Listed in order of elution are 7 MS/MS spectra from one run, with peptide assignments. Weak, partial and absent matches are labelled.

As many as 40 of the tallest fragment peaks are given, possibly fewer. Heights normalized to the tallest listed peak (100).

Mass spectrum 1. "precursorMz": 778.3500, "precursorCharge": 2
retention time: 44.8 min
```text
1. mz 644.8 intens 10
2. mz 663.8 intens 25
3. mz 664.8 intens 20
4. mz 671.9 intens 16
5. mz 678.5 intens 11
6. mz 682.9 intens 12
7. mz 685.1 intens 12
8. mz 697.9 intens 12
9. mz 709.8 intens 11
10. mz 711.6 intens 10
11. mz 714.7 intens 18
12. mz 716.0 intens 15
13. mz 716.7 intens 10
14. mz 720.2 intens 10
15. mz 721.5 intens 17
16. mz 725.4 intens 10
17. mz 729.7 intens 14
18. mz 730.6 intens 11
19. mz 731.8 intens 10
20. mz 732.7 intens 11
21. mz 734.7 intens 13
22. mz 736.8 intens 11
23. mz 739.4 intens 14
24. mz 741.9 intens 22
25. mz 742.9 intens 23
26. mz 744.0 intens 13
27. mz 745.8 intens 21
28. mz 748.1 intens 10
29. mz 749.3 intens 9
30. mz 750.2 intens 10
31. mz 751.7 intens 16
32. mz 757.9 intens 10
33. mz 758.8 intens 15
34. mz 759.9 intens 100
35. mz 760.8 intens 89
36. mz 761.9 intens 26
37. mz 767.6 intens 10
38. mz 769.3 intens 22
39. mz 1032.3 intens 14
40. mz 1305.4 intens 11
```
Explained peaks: 1032.3 [y10]; 1305.4 [y13]; 709.8 [y14 2+]; 769.3 [precursor-H2O 2+]
Match: HLGTDGGDDELEAAR
Conf.: tentative, 60%

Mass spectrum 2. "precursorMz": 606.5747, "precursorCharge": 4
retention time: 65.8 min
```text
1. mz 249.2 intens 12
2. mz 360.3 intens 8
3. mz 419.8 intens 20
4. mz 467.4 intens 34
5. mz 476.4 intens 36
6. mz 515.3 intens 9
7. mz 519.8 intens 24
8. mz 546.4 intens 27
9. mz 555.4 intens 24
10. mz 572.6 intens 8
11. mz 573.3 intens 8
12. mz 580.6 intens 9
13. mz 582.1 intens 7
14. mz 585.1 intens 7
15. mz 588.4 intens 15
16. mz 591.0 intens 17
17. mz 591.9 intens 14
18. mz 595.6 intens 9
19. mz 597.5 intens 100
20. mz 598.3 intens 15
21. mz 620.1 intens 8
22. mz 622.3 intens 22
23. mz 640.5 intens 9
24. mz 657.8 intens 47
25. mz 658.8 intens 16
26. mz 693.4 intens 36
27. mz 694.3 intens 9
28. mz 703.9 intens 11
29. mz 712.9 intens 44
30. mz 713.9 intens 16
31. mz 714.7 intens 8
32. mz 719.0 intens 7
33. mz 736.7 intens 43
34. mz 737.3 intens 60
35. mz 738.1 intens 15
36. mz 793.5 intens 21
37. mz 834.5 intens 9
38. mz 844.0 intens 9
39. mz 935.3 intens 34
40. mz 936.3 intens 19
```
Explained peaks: 515.3 [y10 2+]; 622.3 [y12 2+]; 657.8 [y13 2+]; 693.4 [y14 2+]; 736.7 [y15 2+]; 793.5 [y16 2+]; 844.0 [y17 2+]; 719.0 [y22 3+]; 419.8 [b8 2+]; 476.4 [b9 2+]; 519.8 [b10 2+]; 555.4 [b11 2+]; 591.0 [b12 2+]; 640.5 [b13 2+]; 582.1 [b12-H2O 2+]
Match: LRPGVTLTLSAAVDGQNFNAGGHK
Conf.: fairly confident, 90%
Molecular formula: C105H171N33O33
Calculated mass: 2422.2717 Da

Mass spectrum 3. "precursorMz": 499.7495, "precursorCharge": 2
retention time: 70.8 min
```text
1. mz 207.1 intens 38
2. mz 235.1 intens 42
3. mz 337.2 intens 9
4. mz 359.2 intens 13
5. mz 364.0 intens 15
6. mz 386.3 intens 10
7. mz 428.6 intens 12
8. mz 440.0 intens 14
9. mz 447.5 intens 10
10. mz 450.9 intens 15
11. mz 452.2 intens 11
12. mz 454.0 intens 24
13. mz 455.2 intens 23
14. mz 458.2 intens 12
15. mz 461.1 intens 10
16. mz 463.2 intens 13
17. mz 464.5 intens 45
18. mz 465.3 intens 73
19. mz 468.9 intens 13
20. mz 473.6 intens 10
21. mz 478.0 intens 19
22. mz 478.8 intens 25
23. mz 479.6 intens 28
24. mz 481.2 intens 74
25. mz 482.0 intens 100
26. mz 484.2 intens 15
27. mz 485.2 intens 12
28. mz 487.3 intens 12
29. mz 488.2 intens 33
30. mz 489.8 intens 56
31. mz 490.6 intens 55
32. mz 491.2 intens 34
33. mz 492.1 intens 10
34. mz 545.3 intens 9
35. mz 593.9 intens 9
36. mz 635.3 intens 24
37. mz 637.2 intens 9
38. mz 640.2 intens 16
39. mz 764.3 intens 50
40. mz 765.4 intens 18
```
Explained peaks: 359.2 [y3]; 488.2 [y4]; 635.3 [y5]; 764.3 [y6]; 235.1 [b2]; 364.0 [b3]; 640.2 [b5]; 207.1 [a2]; 491.2 [precursor-H2O 2+]; 765.4 [y6 iso1]
Match: SFEFELAR
Conf.: confident, 98%
Molecular formula: C46H67N11O14
Calculated mass: 997.4869 Da

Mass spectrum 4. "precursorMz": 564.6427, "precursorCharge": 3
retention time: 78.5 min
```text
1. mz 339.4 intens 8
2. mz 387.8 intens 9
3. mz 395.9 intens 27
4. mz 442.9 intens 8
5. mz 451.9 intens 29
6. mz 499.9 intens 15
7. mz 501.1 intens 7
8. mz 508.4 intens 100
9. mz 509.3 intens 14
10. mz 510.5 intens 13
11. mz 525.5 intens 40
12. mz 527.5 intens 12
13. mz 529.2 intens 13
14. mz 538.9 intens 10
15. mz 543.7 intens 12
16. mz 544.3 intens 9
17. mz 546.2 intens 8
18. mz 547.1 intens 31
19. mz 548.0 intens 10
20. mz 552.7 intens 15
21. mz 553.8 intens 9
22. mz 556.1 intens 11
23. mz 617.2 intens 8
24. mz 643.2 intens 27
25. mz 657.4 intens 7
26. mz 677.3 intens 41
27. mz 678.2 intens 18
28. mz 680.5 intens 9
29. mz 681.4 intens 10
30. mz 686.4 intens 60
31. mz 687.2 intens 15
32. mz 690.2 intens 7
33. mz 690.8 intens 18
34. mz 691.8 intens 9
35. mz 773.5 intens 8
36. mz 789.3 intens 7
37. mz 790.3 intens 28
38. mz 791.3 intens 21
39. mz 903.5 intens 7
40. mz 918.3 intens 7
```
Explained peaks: 643.2 [y5]; 790.3 [y6]; 395.9 [y6 2+]; 918.3 [y7]; 508.4 [y8 2+]; 677.3 [b6]; 339.4 [b6 2+]; 387.8 [b7 2+]; 451.9 [b8 2+]; 525.5 [b9 2+]; 773.5 [b13 2+]; 546.2 [b5-H2O]; 442.9 [b8-H2O 2+]; 690.8 [b12-H2O 2+]; 678.2 [b6 iso1]
Match: LLHTVLPQFYEGFK
Conf.: fairly confident, 90%
Molecular formula: C83H122N18O20
Calculated mass: 1690.9083 Da

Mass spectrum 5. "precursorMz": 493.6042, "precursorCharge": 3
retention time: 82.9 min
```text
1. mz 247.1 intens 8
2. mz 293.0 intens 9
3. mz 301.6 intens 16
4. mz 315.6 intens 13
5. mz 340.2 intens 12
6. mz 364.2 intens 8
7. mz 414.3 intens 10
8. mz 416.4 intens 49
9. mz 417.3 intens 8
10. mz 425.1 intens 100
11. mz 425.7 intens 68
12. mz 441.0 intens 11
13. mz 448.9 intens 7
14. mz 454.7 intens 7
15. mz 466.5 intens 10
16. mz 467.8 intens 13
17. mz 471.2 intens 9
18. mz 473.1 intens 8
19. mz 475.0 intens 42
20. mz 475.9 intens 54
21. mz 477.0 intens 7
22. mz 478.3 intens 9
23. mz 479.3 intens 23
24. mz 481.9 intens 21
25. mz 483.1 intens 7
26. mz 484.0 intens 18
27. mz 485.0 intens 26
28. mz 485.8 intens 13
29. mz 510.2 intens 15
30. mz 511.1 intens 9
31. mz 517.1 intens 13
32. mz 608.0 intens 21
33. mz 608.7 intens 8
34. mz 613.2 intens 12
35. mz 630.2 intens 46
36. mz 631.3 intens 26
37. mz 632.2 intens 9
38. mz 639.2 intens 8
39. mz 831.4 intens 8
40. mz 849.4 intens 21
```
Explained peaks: 639.2 [y5]; 849.4 [y7]; 425.1 [y7 2+]; 481.9 [y8 2+]; 247.1 [b2]; 517.1 [b5]; 630.2 [b6]; 315.6 [b6 2+]; 364.2 [b7 2+]; 416.4 [y7-H2O 2+]; 510.2 [y4 or y9 2+]
Match: VFVNGIPLETSFR
Conf.: fairly confident, 90%
Molecular formula: C69H107N17O19
Calculated mass: 1477.7929 Da

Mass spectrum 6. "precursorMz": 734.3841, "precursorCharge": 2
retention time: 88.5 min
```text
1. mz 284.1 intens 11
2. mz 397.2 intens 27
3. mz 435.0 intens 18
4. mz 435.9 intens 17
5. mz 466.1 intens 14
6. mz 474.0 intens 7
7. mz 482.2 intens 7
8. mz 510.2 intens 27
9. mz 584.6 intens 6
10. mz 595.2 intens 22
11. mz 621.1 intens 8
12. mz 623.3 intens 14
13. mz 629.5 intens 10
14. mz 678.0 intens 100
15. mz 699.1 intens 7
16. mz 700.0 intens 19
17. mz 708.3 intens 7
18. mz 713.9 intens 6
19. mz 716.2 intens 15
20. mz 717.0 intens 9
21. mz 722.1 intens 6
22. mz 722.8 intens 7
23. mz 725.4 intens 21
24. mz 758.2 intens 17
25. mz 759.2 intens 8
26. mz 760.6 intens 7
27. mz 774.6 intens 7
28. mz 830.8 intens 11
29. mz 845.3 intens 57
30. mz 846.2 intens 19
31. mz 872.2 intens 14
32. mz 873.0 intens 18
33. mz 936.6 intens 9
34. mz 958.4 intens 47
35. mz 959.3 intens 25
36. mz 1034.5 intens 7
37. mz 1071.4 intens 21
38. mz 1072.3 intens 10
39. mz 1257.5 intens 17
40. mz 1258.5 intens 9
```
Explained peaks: 466.1 [y3]; 595.2 [y4]; 758.2 [y5]; 845.3 [y6]; 958.4 [y7]; 1071.4 [y8]; 1257.5 [y9]; 629.5 [y9 2+]; 678.0 [y10 2+]; 397.2 [b3]; 510.2 [b4]; 623.3 [b5]; 482.2 [a4]; 725.4 [precursor-H2O 2+]; 759.2 [y5 iso1]; 846.2 [y6 iso1]; 959.3 [y7 iso1]; 1072.3 [y8 iso1]; 1258.5 [y9 iso1]
Match: IPWLLSYEYQR
Conf.: confident, 99%
Molecular formula: C71H102N16O18
Calculated mass: 1466.7558 Da

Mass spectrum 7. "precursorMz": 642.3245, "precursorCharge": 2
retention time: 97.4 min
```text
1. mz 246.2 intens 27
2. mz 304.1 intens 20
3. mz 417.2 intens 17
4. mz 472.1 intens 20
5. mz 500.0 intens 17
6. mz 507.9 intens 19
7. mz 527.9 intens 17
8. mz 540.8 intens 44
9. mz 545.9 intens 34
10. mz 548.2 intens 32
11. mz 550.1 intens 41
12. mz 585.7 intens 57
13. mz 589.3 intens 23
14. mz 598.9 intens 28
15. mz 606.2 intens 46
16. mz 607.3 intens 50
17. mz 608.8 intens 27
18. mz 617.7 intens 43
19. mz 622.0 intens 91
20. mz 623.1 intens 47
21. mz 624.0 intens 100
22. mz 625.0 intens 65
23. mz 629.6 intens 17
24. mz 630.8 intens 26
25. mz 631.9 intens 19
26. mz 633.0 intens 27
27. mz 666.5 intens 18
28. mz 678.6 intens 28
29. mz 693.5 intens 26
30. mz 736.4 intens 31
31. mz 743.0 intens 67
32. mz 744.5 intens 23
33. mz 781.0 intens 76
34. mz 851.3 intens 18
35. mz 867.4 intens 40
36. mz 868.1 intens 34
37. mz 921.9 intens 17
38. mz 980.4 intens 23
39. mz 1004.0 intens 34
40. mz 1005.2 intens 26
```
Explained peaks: 246.2 [y2]; 736.4 [y6]; 867.4 [y7]; 980.4 [y8]; 540.8 [y9 2+]; 304.1 [b3]; 417.2 [b4]; 548.2 [b5]
Match: GFVLMDDFLAR
Conf.: fairly confident, 90%
Molecular formula: C59H90N14O16S
Calculated mass: 1282.6380 Da

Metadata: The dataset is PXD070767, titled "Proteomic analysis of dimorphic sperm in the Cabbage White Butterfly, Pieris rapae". The sample material stems from Pieris rapae rapae. The sample: health: wild-caught adult male. Protease: trypsin. The instrument was Orbitrap Fusion Lumos, and the fragmentation method was CID. Fragment tolerance: 0.5 m/z.